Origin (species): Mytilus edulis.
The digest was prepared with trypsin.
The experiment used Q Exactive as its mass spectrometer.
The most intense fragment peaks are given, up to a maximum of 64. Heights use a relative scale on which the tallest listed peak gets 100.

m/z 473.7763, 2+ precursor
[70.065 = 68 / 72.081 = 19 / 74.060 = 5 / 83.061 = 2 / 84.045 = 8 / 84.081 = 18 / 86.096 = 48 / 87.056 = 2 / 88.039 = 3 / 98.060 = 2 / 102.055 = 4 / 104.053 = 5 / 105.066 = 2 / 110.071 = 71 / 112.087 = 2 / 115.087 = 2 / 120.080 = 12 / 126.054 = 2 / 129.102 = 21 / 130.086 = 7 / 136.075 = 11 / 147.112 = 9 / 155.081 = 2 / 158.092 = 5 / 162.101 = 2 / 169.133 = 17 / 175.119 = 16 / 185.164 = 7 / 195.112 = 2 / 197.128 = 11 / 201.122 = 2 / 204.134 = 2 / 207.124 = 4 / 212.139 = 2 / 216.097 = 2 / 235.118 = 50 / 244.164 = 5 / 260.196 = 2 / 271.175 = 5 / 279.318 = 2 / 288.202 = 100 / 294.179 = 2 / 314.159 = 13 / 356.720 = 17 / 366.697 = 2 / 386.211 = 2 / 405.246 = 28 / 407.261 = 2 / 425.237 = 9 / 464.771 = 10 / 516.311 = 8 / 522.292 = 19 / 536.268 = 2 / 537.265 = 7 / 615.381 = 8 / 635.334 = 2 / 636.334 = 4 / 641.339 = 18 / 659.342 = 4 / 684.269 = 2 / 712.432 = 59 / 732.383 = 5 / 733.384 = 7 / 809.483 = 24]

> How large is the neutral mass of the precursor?
It is 945.538 Da, since (m/z − 1.00728) × 2 gives that value.

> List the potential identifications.
HPPVIDLR (0.99)

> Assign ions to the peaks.
288.202 y2, 110.071 Imm-H, 70.065 Imm-P, 712.432 y6, 235.118 b2, 86.096 Imm-L/I, 405.246 y7(2+), 809.483 y7, 72.081 Imm-V, 522.292 int. PPVID, 641.339 b6-H2O, 356.720 y6(2+), 169.133 int. PV-CO, 175.119 y1, 314.159 b3-H2O, 197.128 int. PV, 464.771 precursor-H2O(2+), 425.237 int. PVID, 516.311 y4, 615.381 y5, 158.092 y1-NH3, 271.175 y2-NH3, 207.124 a2, 659.342 b6, 88.039 Imm-D, 294.179 int. PPV, 407.261 int. PPVI, 195.112 int. PP, 112.087 Imm-R-NH3

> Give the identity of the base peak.
At m/z 288.202: y2, corresponding to the last 2 residues (LR), charge 1+.

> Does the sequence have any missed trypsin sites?
No missed cleavages.